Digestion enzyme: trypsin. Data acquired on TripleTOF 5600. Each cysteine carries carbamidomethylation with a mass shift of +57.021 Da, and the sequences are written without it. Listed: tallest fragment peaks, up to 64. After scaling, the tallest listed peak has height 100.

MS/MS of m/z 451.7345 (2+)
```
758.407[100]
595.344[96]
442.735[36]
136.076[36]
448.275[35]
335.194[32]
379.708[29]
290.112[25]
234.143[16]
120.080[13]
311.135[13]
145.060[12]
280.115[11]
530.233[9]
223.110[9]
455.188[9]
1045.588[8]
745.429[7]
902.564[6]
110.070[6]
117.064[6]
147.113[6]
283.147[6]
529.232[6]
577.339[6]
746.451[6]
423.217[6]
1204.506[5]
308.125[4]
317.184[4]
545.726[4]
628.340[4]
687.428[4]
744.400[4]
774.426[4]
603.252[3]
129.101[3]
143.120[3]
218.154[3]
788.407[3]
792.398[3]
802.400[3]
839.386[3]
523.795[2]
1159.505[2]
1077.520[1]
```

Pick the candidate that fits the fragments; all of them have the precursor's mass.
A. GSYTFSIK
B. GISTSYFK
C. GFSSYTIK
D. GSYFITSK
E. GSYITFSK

GSYFITSK, candidate D. Ion types: b and y; matched: 7 for A, 2 for B, 2 for C, 11 for D and 8 for E.

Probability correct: 0.99
Ion assignments:
117.064  a2+
120.080  imm(F)
129.101  y1-H2O+
136.076  imm(Y)
145.060  b2+
147.113  y1+
234.143  y2+
290.112  b3-H2O+
308.125  b3+
317.184  y3-H2O+
335.194  y3+
379.708  y6++
423.217  y7++
442.735  p-H2O++
448.275  y4+
455.188  b4+
577.339  y5-H2O+
595.344  y5+
758.407  y6+